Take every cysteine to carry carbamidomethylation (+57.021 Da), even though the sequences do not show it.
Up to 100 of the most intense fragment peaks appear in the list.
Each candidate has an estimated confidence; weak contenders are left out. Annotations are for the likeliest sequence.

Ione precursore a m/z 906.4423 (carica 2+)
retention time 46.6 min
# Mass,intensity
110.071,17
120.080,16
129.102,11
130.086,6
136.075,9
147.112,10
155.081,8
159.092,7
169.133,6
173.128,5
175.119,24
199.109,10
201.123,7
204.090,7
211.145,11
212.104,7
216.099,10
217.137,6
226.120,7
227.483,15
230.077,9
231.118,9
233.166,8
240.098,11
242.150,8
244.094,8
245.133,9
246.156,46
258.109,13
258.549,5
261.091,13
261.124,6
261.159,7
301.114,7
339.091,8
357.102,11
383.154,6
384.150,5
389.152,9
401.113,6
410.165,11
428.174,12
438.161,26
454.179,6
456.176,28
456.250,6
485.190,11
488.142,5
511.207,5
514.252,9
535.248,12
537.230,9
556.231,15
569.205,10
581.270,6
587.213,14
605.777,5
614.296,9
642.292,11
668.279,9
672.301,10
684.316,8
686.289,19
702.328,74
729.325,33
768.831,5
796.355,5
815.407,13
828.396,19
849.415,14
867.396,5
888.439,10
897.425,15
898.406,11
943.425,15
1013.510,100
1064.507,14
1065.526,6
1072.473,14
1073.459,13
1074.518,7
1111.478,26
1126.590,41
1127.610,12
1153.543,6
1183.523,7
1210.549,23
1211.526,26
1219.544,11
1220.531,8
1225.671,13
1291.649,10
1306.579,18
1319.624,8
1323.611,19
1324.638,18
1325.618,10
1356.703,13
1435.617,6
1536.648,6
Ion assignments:
y(1) +K	147.112
y(6)	702.328
y(7) +I	815.407
y(9) +PT	1013.510
y(10) +L	1126.590
y(11) +V	1225.671
y(12) +M	1356.703
b(4)	357.102
b(5) +V	456.176
b(6) +M	587.213
b(7) +V	686.289
y(1)-H2O	129.102
y(1)-NH3	130.086
y(2)-NH3	201.123
y(6)-H2O	684.316
y(16)-NH3^2	849.415
b(4)-H2O	339.091
b(5)-H2O	438.161
b(6)-H2O	569.205
b(7)-H2O	668.279
b(13)-NH3	1319.624
a(5)	428.174
precursor-H2O^2	897.425
Sequence: N[Ammonia-loss]GDSVMVLPTIPEEEAK, moderate, 70%; something unlisted, very low, 30%
Precursor neutral mass: 1810.870 Da

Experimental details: Sample source (organism): Bos taurus. Sample details: strain: Holstein; material: rumen epithelium. Proteins were subjected to digestion with trypsin. Recorded with HCD fragmentation (instrument: Q Exactive HF).